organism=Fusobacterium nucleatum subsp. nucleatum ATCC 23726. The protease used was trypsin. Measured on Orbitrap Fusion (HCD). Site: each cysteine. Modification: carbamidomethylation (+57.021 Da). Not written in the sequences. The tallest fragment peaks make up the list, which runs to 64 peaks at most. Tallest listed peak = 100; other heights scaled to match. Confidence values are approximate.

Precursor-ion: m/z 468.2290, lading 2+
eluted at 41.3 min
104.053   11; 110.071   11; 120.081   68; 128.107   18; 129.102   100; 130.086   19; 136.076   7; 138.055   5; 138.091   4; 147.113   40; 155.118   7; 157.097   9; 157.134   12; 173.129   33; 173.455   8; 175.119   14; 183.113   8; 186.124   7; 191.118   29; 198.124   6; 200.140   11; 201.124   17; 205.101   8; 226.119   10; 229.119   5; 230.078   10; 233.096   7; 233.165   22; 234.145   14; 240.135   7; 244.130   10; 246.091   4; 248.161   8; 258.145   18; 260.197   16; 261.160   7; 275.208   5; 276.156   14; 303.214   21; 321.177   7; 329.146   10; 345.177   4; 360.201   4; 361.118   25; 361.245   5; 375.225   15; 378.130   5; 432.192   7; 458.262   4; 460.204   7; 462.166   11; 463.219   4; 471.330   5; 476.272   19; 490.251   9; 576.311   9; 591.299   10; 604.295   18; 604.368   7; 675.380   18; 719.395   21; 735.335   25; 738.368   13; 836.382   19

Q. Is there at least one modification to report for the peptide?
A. No, none to report.

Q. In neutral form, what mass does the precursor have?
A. Computed: 934.443 Da. Method: (m/z − 1.00728) × 2.

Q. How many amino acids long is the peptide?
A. 8 residues long.

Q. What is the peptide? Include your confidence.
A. {"VTMNDVEK": "99%"}

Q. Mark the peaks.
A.
104.053 → imm(M)
129.102 → y1-H2O
130.086 → y1-NH3
147.113 → y1
173.129 → a2
183.113 → b2-H2O
201.124 → b2
258.145 → y2-H2O
276.156 → y2
329.146 → int NDV
361.118 → int MND
375.225 → y3
462.166 → int TMND
490.251 → y4
604.295 → y5
735.335 → y6
836.382 → y7